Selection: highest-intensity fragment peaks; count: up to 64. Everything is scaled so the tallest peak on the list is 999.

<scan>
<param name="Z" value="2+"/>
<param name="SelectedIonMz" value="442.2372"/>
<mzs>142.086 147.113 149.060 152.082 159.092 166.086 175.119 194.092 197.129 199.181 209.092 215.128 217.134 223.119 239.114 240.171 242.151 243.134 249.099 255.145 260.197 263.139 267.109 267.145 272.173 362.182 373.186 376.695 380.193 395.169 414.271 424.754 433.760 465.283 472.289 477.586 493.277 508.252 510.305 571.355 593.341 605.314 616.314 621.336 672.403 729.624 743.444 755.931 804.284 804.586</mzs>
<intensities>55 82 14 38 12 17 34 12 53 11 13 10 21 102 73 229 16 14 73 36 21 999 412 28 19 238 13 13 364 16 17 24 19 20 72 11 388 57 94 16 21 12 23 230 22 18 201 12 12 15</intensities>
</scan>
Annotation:
| m/z | ion |
|---|---|
| 166.086 | y(1) |
| 263.139 | y(2) |
| 267.109 | b(2) |
| 380.193 | b(3) |
| 493.277 | b(4) |
| 621.336 | b(5) |
| 373.186 | y(3)-18 |
| 249.099 | b(2)-18 |
| 362.182 | b(3)-18 |
| 239.114 | a(2) |
| 465.283 | a(4) |
| 593.341 | a(5) |
| 242.151 | internal LQ |
| 243.134 | internal EL |
Proposed peptide: HELLQPF - 0.95
Explained intensity: 67%
Cleavages seen: 5 of 6
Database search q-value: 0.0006
Protein: Proliferation-associated protein 2G4 (Pa2g4, P50580)
Taxon: Mus musculus

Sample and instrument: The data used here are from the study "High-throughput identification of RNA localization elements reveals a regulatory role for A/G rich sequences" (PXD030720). The sample was sourced from Mus musculus. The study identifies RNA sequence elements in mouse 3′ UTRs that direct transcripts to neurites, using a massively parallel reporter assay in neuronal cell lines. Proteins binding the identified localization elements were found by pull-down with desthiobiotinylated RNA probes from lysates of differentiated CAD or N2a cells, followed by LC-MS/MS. The protease here was trypsin. Data acquired on Q Exactive HF. Fragments with a clear isotope pattern were recalculated as singly charged ions.